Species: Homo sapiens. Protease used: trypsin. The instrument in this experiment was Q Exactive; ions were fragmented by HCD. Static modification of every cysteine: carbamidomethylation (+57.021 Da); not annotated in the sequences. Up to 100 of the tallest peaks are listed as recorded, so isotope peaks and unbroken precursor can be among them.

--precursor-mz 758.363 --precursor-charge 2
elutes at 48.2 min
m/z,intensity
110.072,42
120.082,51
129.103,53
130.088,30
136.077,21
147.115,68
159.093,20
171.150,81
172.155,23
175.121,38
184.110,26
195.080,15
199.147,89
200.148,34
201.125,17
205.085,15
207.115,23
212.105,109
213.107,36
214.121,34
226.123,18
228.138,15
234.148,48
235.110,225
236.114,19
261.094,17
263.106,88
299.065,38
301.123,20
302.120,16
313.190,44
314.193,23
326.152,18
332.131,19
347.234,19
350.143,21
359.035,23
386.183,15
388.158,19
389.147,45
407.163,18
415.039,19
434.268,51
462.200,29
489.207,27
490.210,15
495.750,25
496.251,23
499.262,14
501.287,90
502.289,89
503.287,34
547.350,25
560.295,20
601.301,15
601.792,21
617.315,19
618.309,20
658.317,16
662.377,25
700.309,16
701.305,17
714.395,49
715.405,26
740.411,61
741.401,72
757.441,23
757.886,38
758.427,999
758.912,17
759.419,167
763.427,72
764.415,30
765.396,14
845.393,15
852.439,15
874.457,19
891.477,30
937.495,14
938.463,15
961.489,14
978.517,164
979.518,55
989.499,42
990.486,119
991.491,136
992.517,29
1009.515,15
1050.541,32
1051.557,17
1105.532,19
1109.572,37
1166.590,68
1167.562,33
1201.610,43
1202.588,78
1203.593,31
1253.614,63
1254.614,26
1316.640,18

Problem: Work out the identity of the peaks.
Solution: 120.082 -> F immonium; 129.103 -> y1-H2O+; 130.088 -> y1-NH3+; 147.115 -> y1+; 234.148 -> y2+; 235.110 -> a2+; 236.114 -> a2+ isotope; 263.106 -> b2+; 332.131 -> b3-H2O+; 347.234 -> y3+; 350.143 -> b3+; 389.147 -> b4-H2O+; 407.163 -> b4+; 434.268 -> y4+; 547.350 -> y5+; 618.309 -> y12-H2O++; 662.377 -> y6+; 763.427 -> y7+; 874.457 -> y8-NH3+; 891.477 -> y8+; 961.489 -> y9-NH3+; 978.517 -> y9+; 979.518 -> y9+ isotope; 1109.572 -> y10+; 1166.590 -> y11+; 1253.614 -> y12+; 1254.614 -> y12+ isotope

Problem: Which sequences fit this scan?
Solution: DFSGMSQTDLSLSK (confidence 99%)

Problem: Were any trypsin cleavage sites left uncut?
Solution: The peptide contains none.

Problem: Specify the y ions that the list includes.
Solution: y1, y2, y3, y4, y5, y6, y7, y8, y9, y10, y11 and y12.